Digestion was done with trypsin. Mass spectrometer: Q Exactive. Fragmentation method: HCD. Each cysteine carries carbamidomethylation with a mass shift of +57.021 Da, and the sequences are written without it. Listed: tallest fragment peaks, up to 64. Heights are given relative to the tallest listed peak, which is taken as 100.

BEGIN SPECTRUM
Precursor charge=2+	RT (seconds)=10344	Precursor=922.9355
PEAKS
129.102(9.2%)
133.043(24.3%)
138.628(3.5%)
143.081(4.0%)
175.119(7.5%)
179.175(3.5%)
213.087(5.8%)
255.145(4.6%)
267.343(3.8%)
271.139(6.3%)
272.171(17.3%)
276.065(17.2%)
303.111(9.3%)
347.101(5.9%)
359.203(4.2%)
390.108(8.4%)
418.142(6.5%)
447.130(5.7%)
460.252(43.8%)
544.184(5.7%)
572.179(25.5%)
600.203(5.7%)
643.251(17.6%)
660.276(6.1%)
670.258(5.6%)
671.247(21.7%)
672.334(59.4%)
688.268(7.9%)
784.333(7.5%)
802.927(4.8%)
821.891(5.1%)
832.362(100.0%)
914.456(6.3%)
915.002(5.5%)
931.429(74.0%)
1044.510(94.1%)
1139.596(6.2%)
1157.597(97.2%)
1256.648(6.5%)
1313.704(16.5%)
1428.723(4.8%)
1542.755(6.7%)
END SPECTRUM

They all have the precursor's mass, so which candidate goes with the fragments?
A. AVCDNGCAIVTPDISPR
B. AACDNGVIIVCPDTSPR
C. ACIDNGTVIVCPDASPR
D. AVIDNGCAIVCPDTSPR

Result: B, AACDNGVIIVCPDTSPR. The counts of b and y ions that match are 3 for A, 16 for B, 3 for C and 9 for D.

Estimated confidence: 0.99
Interpreted peaks: 133.043 immonium C(cam), 143.081 b2, 175.119 y1, 213.087 int. PD, 255.145 y2-NH3, 271.139 int. NGV, 272.171 y2, 276.065 int. CD, 303.111 b3, 347.101 int. ACD, 359.203 y3, 390.108 int. CDN, 418.142 b4, 447.130 int. CDNG, 460.252 y4, 572.179 b6-NH3, 660.276 a7, 670.258 b7-H2O, 671.247 b7-NH3, 672.334 y6, 688.268 b7, 784.333 b8-NH3, 832.362 y7, 931.429 y8, 1044.510 y9, 1139.596 y10-H2O, 1157.597 y10, 1256.648 y11, 1313.704 y12, 1542.755 y14